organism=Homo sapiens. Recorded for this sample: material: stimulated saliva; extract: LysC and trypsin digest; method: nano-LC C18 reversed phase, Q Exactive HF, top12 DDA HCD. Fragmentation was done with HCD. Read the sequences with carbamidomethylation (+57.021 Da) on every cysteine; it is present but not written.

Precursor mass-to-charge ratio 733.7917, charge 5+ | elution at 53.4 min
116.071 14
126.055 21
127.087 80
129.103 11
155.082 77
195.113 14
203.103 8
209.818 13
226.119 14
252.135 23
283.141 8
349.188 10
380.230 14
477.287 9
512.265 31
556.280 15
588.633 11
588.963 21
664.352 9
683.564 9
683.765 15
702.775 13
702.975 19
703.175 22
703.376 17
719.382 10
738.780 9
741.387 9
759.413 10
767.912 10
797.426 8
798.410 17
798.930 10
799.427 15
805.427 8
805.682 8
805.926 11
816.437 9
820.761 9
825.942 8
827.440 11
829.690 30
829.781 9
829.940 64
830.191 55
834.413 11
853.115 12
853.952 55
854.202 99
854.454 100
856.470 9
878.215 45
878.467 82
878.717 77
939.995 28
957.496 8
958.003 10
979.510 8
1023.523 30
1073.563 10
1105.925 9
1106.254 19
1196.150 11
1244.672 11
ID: GPPPPPGKPQGPPPQGGNKPQGPPPPGKPQGPPAQGGSK isolated at M+1
Match confidence: strong
PTMs: none
Formula: C164H255N49O47
Bond coverage: 14 of 38
Source protein: Basic salivary proline-rich protein 1 (PRB1, P04280)
Protein positions: 293-331
Residues the ladder does not order: G1-P2, P6-K8, P9-P12, P14-K19, P20-Q21, P23-K28, P29-Q30, P32-Q35, G36-K39
Fragment matches:
127.087	a2
129.103	y1-H2O
155.082	b2
252.135	b3
283.141	int(PQG)
349.188	b4
380.230	int(PPGK)
512.265	y11^2
702.775	y37^5
702.975	y37^5+i
703.175	y37^5+2i
703.376	y37^5+3i
741.387	y8
798.410	y9
798.930	y17^2
799.427	y17^2+i
820.761	y26^3
827.440	y18^2
853.115	y27^3
939.995	y20^2
979.510	y31^3
1023.523	y11
1073.563	y34^3
1105.925	y35^3
1106.254	b35^3